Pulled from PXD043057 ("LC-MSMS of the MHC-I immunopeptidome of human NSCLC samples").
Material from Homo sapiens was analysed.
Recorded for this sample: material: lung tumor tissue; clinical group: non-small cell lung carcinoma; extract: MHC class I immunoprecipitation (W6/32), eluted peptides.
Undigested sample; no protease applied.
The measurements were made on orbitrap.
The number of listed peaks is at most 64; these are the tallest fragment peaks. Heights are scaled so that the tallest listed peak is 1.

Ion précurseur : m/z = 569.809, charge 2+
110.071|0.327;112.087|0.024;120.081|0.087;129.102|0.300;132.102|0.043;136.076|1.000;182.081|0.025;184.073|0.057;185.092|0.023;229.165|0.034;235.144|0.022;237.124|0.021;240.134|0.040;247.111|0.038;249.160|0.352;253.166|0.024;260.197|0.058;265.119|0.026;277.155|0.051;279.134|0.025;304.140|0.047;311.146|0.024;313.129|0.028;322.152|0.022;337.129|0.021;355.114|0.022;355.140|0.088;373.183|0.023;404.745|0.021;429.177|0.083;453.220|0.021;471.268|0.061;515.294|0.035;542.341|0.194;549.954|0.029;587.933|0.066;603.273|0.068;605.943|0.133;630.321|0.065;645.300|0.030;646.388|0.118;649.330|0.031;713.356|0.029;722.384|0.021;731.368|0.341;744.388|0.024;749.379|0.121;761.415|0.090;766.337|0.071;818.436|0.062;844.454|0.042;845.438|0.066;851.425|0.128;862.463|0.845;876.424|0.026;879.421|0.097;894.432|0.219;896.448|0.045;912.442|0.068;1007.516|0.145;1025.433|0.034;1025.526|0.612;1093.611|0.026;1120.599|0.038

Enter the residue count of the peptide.
9 residues in total.

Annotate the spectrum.
y1 +L at 132.10, y2 +K at 260.20, y5 +RTE at 646.39, y6 +D at 761.42, y7 +T at 862.46, y8 +Y at 1025.53, b2 +LY at 277.16, b5 +TDR at 649.33, b7 +TE at 879.42, b8 +K at 1007.52, y6-17 at 744.39, y7-18 at 844.45, y7-17 at 845.44, a2 at 249.16, a7 at 851.43, YT-28 internal at 237.12, YT internal at 265.12, TDR internal at 373.18, RTEK internal at 515.29, imm. R-17 at 112.09, imm. Y at 136.08

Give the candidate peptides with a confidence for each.
LYTDRTEKL [99%]

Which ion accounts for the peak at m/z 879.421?
It is b7 at m/z 879.421: the first 7 residues (LYTDRTE), charge 1+.

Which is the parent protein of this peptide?
Transforming growth factor-beta-induced protein ig-h3 (TGFBI, Q15582), residues 120 to 128.

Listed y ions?
y1, y2, y5, y6, y7 and y8.

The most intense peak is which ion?
The ion imm. Y gives the peak at m/z 136.076; it corresponds to the immonium ion of tyrosine.